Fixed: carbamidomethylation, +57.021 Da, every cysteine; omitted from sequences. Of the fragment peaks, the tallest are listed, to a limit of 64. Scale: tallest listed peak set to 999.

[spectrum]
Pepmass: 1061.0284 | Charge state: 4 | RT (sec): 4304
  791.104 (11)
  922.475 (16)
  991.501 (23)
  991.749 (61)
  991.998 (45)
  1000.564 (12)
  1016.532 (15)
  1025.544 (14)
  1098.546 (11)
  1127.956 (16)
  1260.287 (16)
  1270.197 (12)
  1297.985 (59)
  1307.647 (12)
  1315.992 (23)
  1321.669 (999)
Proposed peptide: VVIGVDENDQNAAKNNKGSVEAIVQATPDEVSSENRLAPY (confidence 60%)
Peak assignments: 922.48 b27+++ | 1260.29 b36+++ | 1297.99 b37+++ | 1307.65 b13-H2O | 1321.67 b38+++

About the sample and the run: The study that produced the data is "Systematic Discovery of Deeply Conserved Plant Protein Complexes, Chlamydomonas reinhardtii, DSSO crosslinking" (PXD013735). The analysed material came from Chlamydomonas reinhardtii. Experimental condition: run type: fraction series; strain: UTEX 90; material: whole-cell native extract; treatment: DSSO crosslinking (0.5 mM, 1 hour); extract: size exclusion chromatography fraction of native extract; fraction: SEC fraction 15. The digesting enzyme was chymotrypsin. Tandem mass spectra were obtained on Orbitrap Fusion Lumos by means of CID fragmentation.